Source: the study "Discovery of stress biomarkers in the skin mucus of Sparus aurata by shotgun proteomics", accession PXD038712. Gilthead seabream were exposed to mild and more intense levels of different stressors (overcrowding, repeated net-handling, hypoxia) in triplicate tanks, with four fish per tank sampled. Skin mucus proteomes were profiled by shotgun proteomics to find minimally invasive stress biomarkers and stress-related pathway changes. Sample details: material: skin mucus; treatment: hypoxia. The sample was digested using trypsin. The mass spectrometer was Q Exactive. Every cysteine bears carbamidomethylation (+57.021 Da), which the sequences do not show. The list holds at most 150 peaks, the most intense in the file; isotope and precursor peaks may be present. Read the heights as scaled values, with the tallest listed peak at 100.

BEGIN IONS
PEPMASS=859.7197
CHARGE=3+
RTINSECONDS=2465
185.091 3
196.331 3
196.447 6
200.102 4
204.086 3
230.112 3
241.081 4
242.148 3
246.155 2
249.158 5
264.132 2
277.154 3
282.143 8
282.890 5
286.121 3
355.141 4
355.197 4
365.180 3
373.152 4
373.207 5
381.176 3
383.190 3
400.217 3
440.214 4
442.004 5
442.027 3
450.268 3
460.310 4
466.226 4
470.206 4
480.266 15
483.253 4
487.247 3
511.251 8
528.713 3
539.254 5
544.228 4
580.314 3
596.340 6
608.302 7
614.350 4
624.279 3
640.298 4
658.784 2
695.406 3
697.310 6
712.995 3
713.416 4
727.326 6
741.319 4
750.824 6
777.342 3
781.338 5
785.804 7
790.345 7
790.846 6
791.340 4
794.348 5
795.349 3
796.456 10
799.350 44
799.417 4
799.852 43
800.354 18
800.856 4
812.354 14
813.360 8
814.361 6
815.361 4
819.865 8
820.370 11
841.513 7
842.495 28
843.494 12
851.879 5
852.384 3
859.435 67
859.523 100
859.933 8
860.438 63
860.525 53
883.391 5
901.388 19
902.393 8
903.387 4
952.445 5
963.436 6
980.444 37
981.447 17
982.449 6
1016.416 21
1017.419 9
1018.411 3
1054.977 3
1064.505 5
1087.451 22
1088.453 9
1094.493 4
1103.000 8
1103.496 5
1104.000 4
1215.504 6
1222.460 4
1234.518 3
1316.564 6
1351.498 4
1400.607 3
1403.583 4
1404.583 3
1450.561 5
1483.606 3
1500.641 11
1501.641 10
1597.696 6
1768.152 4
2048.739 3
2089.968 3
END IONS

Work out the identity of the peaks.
{"246.155": "y2", "480.266": "y4", "640.298": "y5", "727.326": "y6", "901.388": "y8", "1016.416": "y9", "1087.451": "y10", "544.228": "y10²⁺", "1215.504": "y11", "1316.564": "y12", "658.784": "y12²⁺", "1403.583": "y13", "1500.641": "y14", "750.824": "y14²⁺", "1597.696": "y15", "799.350": "y15²⁺", "883.391": "y17²⁺", "1103.000": "y22²⁺", "286.121": "b3", "373.152": "b4", "470.206": "b5", "741.319": "b8", "812.354": "b9", "980.444": "b11", "1483.606": "y14-NH3", "790.345": "y15-H2O²⁺", "1094.493": "y22-NH3²⁺", "355.141": "b4-H2O", "794.348": "b9-H2O", "952.445": "a11", "185.091": "SP internal", "200.102": "QA internal", "230.112": "TQ internal", "264.132": "SPP-H2O internal", "282.143": "SPP internal", "383.190": "PPST internal", "440.214": "PPSSA internal", "511.251": "PPSTQ internal", "790.846": "y15-H2O²⁺ M+1", "791.340": "y15-H2O²⁺ M+2", "795.349": "b9-H2O M+1", "799.852": "y15²⁺ M+1", "800.354": "y15²⁺ M+2", "800.856": "y15²⁺ M+3", "813.360": "b9 M+1", "814.361": "b9 M+2", "815.361": "b9 M+3", "902.393": "y8 M+1", "981.447": "b11 M+1", "982.449": "b11 M+2", "1017.419": "y9 M+1", "1088.453": "y10 M+1", "1103.496": "y22²⁺ M+1", "1104.000": "y22²⁺ M+2", "1404.583": "y13 M+1", "1501.641": "y14 M+1"}

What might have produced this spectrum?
{"PGMSPPSSAPAPPSTQADSSSCPHAR": "99%"}

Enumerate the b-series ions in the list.
b3, b4, b5, b8, b9 and b11.

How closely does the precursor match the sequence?
Theoretical m/z = 859.7201, thus error = -0.4 ppm.

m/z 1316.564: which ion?
m/z 1316.564 = y12; the last 12 residues (TQADSSSCPHAR), charge 1+.